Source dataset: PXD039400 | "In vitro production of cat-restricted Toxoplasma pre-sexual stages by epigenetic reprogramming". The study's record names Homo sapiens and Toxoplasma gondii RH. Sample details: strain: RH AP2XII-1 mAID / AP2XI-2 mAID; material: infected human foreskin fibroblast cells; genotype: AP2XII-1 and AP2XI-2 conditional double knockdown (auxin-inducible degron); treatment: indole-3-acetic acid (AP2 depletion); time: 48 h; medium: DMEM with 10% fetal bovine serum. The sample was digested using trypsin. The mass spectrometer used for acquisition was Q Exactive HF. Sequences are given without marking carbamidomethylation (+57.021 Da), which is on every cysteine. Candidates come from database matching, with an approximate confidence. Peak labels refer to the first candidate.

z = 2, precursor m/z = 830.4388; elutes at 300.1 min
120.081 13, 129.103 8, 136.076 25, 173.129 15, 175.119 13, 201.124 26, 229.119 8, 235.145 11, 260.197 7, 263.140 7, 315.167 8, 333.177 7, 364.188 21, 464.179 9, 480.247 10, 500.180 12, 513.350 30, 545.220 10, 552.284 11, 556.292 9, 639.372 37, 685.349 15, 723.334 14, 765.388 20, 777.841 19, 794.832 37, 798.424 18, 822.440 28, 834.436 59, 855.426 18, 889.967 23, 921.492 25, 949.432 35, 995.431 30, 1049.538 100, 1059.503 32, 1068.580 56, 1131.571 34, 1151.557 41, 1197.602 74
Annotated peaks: 120.081 immonium F, 129.103 y1-H2O, 136.076 immonium Y, 173.129 a2, 201.124 b2, 260.197 y2, 364.188 b3, 464.179 int DSFN, 822.440 y7, 921.492 y8, 1068.580 y9, 1197.602 y10
Top candidate: SIYVEFVDSFNVLK (confident)
Formula: C79H118N16O23 | Protein match: diacylglycerol kinase (ATP) (BN1205_074510, B6KBI3) | Protein positions: 606-619 | Species: Toxoplasma gondii | Observed mass: 1658.863 Da | Order taken from the database: S1-I2, D8-V12, L13-K14